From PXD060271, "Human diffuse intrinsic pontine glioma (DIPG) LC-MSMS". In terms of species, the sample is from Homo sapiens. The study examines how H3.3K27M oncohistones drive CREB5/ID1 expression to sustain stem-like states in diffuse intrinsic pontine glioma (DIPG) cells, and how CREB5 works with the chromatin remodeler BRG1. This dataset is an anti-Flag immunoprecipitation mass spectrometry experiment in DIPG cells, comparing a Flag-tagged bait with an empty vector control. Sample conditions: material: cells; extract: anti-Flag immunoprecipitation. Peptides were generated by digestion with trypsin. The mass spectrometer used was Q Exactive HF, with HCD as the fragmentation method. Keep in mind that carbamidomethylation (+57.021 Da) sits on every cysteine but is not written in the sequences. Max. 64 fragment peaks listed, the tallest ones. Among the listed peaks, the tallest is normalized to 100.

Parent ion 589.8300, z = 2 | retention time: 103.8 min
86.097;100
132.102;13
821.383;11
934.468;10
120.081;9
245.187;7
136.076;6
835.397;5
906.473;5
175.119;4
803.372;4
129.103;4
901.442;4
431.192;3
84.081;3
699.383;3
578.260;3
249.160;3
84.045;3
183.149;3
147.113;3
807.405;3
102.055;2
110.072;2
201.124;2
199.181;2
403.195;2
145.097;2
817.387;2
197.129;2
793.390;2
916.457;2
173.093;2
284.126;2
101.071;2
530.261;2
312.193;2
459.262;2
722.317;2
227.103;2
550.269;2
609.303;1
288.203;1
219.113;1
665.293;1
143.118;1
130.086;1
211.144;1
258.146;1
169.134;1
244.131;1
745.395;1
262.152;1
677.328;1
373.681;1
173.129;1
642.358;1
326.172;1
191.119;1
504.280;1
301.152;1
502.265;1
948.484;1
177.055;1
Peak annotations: 84.045 [imm(E-H2O)] | 86.097 [imm(L/I)] | 102.055 [imm(E)] | 120.081 [imm(F)] | 132.102 [y1] | 169.134 [a2] | 197.129 [b2] | 227.103 [internal PE] | 245.187 [y2] | 258.146 [internal SGL] | 284.126 [internal PEG] | 326.172 [b3] | 431.192 [internal PEGF] | 502.265 [a5] | 530.261 [b5] | 578.260 [internal PEGFF] | 665.293 [internal PEGFFS] | 677.328 [b6] | 793.390 [a8] | 803.372 [b8-H2O] | 821.383 [b8] | 906.473 [a9] | 916.457 [b9-H2O] | 934.468 [b9]
Peptide matches: {"VPEGFFSGLIL": "99%"}
Elemental formula: C58H87N11O15
Theoretical neutral mass: 1177.6383 Da
Bonds covered: 7 of 10
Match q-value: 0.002
Protein match: Protein virilizer homolog (VIRMA, Q69YN4)
Residues: 1105-1115
Protein's organism: Homo sapiens
Observed mass: 1177.645 Da
Specificity: one end was not made by the enzyme
Stretches of unproven order: V1-P2, G4-F5, S7-G8